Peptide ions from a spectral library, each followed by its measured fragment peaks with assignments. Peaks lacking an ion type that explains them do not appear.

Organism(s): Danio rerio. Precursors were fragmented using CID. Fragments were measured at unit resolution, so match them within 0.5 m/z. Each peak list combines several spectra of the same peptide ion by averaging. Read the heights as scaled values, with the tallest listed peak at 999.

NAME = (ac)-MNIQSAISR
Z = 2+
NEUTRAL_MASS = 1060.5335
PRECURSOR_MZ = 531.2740
661.40(999) y6 | 800.40(969) b7 | 262.00(946) y2 | 401.20(939) b3 | 375.20(858) y3
522.40(785) precursor-H2O(2+) | 662.40(571) y6 M+1 | 444.80(469) y8(2+) | 373.20(413) a3 | 801.40(404) b7 M+1
446.40(315) y4 | 687.40(278) b6 | 402.20(251) b3 M+1 | 616.20(226) b5 | 288.00(214) b2
887.40(181) b8 | 175.00(142) y1 | 376.20(136) y3 M+1 | 688.40(120) b6 M+1 | 774.40(104) y7
617.20(97) b5 M+1
Chance of being right: 0.99

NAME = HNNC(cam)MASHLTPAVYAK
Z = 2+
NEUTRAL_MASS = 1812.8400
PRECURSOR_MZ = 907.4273
898.60(999) precursor-H2O(2+) | 1166.60(725) b10 | 648.40(625) y6 | 834.60(548) b15(2+) | 799.00(388) b14(2+)
839.00(362) y15(2+) | 649.40(345) y6 M+1 | 781.80(339) y14(2+) | 1086.60(326) y10 | 1434.60(317) b13 M+1
749.40(312) y7 | 381.20(310) y3 | 1433.60(306) b13
Chance of being right: 0.99